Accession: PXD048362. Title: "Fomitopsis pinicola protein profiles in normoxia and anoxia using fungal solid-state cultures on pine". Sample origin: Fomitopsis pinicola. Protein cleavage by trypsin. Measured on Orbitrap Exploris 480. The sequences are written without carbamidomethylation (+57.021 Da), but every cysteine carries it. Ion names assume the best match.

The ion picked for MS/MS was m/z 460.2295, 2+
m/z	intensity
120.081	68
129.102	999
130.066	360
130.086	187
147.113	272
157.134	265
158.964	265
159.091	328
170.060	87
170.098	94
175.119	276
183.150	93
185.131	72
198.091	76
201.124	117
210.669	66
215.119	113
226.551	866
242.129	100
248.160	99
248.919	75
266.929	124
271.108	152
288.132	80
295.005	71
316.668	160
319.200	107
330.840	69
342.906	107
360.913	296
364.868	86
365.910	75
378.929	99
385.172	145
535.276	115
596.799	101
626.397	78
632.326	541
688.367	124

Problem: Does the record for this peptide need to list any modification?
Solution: No reportable modification.

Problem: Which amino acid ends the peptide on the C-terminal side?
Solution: K, that is, lysine.

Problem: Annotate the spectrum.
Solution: 147.113 (y1 +K); 248.160 (y2 +T); 319.200 (y3 +A); 535.276 (y5 +SE); 632.326 (y6 +P); 316.668 (y6++); 288.132 (b2 +WT); 129.102 (y1-H2O); 130.086 (y1-NH3); 385.172 (int PSEA); 159.091 (Imm-W)

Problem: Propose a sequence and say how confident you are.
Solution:
* WTPSEATK | 0.99

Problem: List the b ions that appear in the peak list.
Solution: b2.

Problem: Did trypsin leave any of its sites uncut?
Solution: Zero missed sites.

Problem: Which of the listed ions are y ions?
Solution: y1, y2, y3, y5 and y6.

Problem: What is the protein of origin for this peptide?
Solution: Calnexin (DAEQUDRAFT_808914, A0A165T5L9, Daedalea quercina), residues 1039 to 1046 (not unique: other genes encoding it, 1).